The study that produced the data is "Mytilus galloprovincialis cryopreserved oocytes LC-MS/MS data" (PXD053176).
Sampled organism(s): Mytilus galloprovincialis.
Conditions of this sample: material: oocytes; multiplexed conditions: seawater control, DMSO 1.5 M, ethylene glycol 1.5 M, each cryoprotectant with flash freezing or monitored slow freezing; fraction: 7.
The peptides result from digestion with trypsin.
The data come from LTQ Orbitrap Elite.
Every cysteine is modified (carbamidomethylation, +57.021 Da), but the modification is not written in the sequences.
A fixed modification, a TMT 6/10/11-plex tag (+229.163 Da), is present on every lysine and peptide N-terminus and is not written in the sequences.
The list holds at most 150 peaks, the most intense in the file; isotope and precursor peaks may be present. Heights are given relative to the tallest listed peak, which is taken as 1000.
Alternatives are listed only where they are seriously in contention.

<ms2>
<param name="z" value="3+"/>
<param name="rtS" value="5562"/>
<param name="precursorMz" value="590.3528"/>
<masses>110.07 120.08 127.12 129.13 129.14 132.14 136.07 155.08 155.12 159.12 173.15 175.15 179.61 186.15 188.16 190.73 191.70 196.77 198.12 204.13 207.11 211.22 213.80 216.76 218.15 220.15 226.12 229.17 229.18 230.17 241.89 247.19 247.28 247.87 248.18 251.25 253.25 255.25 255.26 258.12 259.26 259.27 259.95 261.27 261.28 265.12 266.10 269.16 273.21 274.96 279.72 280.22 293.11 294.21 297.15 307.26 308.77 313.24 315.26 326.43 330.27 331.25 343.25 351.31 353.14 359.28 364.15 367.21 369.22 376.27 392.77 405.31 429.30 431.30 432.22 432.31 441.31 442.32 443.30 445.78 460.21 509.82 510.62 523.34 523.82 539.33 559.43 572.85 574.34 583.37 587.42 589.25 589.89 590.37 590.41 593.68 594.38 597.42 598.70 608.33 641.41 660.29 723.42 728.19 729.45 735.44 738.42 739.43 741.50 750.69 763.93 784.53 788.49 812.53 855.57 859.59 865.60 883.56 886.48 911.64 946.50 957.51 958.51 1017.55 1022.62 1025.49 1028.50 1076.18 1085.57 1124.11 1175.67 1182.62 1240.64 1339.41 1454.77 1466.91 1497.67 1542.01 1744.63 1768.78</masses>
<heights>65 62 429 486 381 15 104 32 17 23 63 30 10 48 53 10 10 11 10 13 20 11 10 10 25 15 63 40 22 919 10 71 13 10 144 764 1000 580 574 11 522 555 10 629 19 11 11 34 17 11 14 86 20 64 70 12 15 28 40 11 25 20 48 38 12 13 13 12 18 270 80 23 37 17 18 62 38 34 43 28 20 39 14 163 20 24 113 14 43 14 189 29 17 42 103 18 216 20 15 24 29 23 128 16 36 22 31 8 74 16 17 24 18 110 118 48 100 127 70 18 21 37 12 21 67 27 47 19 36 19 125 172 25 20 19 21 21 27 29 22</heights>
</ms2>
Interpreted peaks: 376.27 = y1; 523.34 = y2; 594.38 = y3; 723.42 = y4; 886.48 = y5; 957.51 = y6; 1085.57 = y8; 1182.62 = y9; 587.42 = b1; 294.21 = b1++; 741.50 = b3; 812.53 = b4; 883.56 = b5; 523.82 = b6++; 1175.67 = b7; 559.43 = a1; 855.57 = a5; 226.12 = internal PGA; 297.15 = internal PGAA; 364.15 = internal AYE; 460.21 = internal PGAAY; 589.25 = internal PGAAYE; 120.08 = immonium F; 136.07 = immonium Y; 230.17 = intact tag; 127.12 = reporter; 129.13 = reporter; 129.14 = reporter; 958.51 = y6 isotope
Potential peptides:
1. KPGAAYEAFK: 0.99
Molecular formula: C75[13C]12H136N15[15N]3O20 | Precursor mass error: -7.1 ppm | Backbone bonds with an ion: 9 of 9 | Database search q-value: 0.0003 | Source protein: Eukaryotic translation initiation factor 2 subunit 1 (MGAL_10B055447, A0A8B6DKW8) | Stretches of unproven order: none